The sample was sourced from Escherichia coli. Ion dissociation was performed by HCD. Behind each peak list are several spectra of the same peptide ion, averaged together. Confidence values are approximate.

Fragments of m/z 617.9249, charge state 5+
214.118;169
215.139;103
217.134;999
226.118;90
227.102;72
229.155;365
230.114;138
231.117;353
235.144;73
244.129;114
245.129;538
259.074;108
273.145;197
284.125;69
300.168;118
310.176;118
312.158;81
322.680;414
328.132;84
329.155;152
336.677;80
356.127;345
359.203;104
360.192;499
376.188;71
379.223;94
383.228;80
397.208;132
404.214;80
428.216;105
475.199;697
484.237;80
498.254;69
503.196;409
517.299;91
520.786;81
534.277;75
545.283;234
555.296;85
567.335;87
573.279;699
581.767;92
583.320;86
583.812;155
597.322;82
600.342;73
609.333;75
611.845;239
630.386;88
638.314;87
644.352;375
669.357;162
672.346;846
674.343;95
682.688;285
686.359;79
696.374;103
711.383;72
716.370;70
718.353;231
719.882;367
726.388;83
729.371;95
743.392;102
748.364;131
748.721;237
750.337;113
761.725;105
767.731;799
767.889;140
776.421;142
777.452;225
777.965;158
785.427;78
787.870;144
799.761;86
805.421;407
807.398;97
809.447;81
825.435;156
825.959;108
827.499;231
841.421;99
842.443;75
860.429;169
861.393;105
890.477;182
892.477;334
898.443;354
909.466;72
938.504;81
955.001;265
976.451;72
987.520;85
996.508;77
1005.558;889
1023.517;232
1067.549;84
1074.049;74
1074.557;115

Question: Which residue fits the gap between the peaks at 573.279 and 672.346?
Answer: The step is 99.067; valine (V) has residue mass 99.068 and matches it.

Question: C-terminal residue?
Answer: Lysine, symbol K.

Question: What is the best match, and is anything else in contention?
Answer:
1. GDRPFVLGPTHEEVITDLIRNELSSYK (confidence 0.99)

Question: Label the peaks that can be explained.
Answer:
310.176 y2
397.208 y3
484.237 y4
597.322 y5
996.508 y8
555.296 y9 2+
611.845 y10 2+
669.357 y11 2+
719.882 y12 2+
776.421 y13 2+
825.959 y14 2+
890.477 y15 2+
955.001 y16 2+
1023.517 y17 2+
682.688 y17 3+
1074.049 y18 2+
716.370 y18 3+
748.721 y19 3+
767.731 y20 3+
805.421 y21 3+
329.155 b3
573.279 b5
672.346 b6
336.677 b6 2+
785.427 b7
842.443 b8
520.786 b10 2+
718.353 b13 2+
767.889 b14 2+
825.435 b8-NH3
545.283 a5
644.352 a6
1074.557 y18 2+ isotope

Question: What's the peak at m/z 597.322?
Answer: The identity of the m/z 597.322 peak is y5: the last 5 residues (LSSYK), charge 1+.

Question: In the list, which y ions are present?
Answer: y2, y3, y4, y5, y8, y9, y10, y11, y12, y13, y14, y15, y16, y17, y18, y19, y20 and y21.

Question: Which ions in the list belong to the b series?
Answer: b3, b5, b6, b7, b8, b10, b13 and b14.